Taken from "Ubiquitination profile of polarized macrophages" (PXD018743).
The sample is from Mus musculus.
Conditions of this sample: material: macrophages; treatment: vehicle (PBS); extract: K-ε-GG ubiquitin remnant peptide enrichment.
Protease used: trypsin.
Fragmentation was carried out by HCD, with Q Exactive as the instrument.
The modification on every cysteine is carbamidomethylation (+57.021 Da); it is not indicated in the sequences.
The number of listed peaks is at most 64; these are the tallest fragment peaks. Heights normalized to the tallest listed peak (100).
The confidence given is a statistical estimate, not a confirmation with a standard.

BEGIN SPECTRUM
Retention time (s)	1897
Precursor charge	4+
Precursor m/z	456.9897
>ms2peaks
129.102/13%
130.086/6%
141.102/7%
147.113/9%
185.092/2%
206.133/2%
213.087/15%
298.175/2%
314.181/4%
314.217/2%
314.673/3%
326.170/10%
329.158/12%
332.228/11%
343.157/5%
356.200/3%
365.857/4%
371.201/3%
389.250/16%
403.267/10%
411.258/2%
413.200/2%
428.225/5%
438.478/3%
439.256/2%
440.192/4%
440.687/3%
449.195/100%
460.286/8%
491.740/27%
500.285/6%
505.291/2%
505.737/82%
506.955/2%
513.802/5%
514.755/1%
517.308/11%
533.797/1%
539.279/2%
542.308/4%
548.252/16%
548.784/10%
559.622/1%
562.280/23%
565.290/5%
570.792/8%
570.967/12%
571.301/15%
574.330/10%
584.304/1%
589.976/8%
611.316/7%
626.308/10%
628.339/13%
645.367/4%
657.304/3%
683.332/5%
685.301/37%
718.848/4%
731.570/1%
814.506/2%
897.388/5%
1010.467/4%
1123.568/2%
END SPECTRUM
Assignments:
y1-H2O 129.10
y1-NH3 130.09
y1 147.11
internal PD-CO 185.09
internal PD 213.09
internal AK[GG] 314.18
internal PDL 326.17
b5++ 343.16
y2 389.25
internal NAK[GG] 428.23
internal PDLI 439.26
b7-H2O++ 440.19
b7-NH3++ 440.69
b7++ 449.20
y3 460.29
b8++ 505.74
b9++ 562.28
y4 574.33
b10++ 626.31
b11++ 683.33
b5 685.30
b12++ 718.85
b7 897.39
b8 1010.47
Top hit: FREDHPDLIQNAK[GG]K - 99%
PTMs: a diglycine remnant of ubiquitin on K13
Calculated mass: 1823.9278 Da
Intensity explained: 62%
Backbone bonds with an ion: 8 of 13
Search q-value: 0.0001
Protein match: Nucleolar transcription factor 1 (Ubtf, P25976)
Residues: 179-192